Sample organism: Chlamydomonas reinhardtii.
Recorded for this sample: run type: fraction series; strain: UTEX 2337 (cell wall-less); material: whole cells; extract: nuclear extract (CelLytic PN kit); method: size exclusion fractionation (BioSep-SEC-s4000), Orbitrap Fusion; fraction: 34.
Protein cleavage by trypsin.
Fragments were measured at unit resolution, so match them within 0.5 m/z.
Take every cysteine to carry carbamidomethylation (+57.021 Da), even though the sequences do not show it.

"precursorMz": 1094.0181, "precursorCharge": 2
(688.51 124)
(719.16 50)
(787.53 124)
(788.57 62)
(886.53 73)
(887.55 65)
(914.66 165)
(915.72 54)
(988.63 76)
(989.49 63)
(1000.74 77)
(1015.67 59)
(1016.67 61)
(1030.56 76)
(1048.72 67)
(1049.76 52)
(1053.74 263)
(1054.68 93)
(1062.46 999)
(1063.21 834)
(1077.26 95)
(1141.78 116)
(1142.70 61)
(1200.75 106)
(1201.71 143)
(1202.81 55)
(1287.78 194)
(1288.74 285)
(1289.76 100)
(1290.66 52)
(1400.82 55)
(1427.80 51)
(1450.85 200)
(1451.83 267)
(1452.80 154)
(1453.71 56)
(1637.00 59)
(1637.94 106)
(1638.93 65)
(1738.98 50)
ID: STNM(+15.99)TWYSGQEVVNLKGEK (0.90)
Mods: oxidation on M4
Formula: C94H147N25O33S
Theoretical neutral mass: 2186.0314 Da
Stretches of unproven order: S1-T5, G9-Q10, N14-K19
Identified fragments: 688.51 = y6, 787.53 = y7, 788.57 = y7 13C, 886.53 = y8, 1015.67 = y9, 1200.75 = y11, 1287.78 = y12, 1400.82 = b12, 1450.85 = y13, 1637.00 = y14